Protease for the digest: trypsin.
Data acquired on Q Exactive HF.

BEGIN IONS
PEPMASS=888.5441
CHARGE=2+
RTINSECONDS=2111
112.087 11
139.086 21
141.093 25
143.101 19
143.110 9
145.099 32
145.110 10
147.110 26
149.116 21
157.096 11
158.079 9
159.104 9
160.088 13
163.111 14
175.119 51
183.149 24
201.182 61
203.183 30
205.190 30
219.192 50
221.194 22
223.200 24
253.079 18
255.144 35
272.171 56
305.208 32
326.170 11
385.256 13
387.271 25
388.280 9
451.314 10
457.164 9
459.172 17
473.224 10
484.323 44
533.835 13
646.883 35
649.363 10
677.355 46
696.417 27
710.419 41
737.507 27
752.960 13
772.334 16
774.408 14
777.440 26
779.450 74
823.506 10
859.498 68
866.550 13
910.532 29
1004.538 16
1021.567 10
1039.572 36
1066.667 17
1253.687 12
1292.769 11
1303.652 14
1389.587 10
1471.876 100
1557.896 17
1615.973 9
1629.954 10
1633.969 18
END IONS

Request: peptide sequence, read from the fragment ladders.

Neutral precursor mass: 1775.074 Da, from m/z 888.5441 at charge 2+.

The y series goes from the C-terminus, and its starting value is water plus a proton (19.018):
y1 175.119: +156.101 = R
y2 272.171: +97.052 = P
y3 385.256: +113.085 = L/I
y4 484.323: +99.067 = V
y6 710.419: +226.096 = a gap consistent with E + P
y7 823.506: +113.087 = L/I
y8 910.532: +87.026 = S
y9 1039.572: +129.040 = E
Spacing between the final y ion and MH+: 736.51 = K(+304.21) with the terminal +304.21

Take a proton (1.007) as the start and read the b series from the N-terminus:
b1 737.507: +736.500 = K(+304.21) with the terminal +304.21
b2 866.550: +129.043 = E
b4 1066.667: +200.117 = a gap consistent with L/I + S, or T + V
b6 1292.769: +226.102 = a gap consistent with E + P

Putting the steps together: [+304.2054]-K[+304.2054]ESL[gap 226.102]VLPR. This is not a full sequence. I and L are not distinguished.

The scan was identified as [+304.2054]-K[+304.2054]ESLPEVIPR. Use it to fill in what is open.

PE weighs 226.095, for the gap of 226.102.
Peptide mass: 1775.077 Da (calculated).

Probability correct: 0.99
Assigned peaks:
immonium R-NH3: 112.09
y(1): 175.12
y(2)-NH3: 255.14
y(2): 272.17
int(PEV): 326.17
y(3): 385.26
y(4): 484.32
b(6)²⁺: 646.88
b(7)²⁺: 696.42
y(6): 710.42
b(1): 737.51
b(8)²⁺: 752.96
y(7): 823.51
b(2): 866.55
y(8): 910.53
y(9)-H2O: 1021.57
y(9): 1039.57
b(4): 1066.67
b(6): 1292.77